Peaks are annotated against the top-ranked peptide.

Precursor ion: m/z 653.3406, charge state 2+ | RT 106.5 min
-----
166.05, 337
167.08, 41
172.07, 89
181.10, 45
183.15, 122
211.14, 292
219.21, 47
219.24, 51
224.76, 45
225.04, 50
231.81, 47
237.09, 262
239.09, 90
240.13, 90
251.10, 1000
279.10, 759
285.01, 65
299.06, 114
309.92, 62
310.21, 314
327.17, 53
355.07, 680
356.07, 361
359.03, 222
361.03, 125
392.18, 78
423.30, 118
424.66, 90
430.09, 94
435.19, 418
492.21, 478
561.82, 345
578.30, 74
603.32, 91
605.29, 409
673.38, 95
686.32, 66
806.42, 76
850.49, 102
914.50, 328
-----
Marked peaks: [(166.05, "y1+"), (237.09, "y2+"), (435.19, "y4+"), (492.21, "y5+"), (605.29, "y6+"), (914.50, "y9+"), (279.10, "b2+"), (392.18, "b3+"), (251.10, "a2+"), (183.15, "int(LP-CO)"), (211.14, "int(LP)"), (310.21, "int(PLV)"), (327.17, "int(GPTA)"), (423.30, "int(LPLV)")]
Assignment: DYLPLVLGPTAM(ox) [0.99]
Explained intensity: 60%
Cleavages seen: 7 of 11
Species: Homo sapiens

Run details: The sample under study is from Homo sapiens. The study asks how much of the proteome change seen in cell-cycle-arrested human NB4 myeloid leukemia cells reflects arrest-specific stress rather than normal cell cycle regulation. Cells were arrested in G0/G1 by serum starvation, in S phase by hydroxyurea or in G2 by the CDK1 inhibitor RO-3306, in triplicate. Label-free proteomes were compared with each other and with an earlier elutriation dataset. Sample conditions: strain: NB4; material: cells; medium: RPMI-1640; method: label-free nanoLC-MS/MS, Q Exactive, Top10 HCD. Fragmentation was carried out by HCD.